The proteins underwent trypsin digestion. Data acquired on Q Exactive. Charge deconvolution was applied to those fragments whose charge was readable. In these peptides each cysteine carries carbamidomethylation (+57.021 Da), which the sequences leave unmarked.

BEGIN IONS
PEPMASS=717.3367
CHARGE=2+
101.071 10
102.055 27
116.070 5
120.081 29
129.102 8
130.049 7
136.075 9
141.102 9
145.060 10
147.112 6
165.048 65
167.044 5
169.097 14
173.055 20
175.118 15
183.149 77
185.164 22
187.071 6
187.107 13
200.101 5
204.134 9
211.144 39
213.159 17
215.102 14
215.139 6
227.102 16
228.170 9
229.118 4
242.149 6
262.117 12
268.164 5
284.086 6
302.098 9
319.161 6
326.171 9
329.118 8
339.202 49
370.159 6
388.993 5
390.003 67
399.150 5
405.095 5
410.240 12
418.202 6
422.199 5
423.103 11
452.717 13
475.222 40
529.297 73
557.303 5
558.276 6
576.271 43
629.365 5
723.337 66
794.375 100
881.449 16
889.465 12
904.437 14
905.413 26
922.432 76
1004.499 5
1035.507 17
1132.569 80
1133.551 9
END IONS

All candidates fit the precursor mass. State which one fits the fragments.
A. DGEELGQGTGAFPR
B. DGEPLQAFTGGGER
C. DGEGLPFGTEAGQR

B fits best.

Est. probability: 99%
Peak identities:
- imm(Q), 101.071
- imm(E), 102.055
- imm(F), 120.081
- a2, 145.060
- b2, 173.055
- y1, 175.118
- int. PL-CO, 183.149
- int. GE, 187.071
- int. QA, 200.101
- int. PL, 211.144
- int. EP, 227.102
- int. LQ, 242.149
- b3-H2O, 284.086
- b3, 302.098
- int. PLQ, 339.202
- b4, 399.150
- int. PLQA, 410.240
- y4, 418.202
- y9-H2O++, 452.717
- y5, 475.222
- int. PLQAF, 557.303
- y11-NH3++, 558.276
- y6, 576.271
- y7, 723.337
- y8, 794.375
- y9-NH3, 905.413
- y9, 922.432
- y10, 1035.507
- y11, 1132.569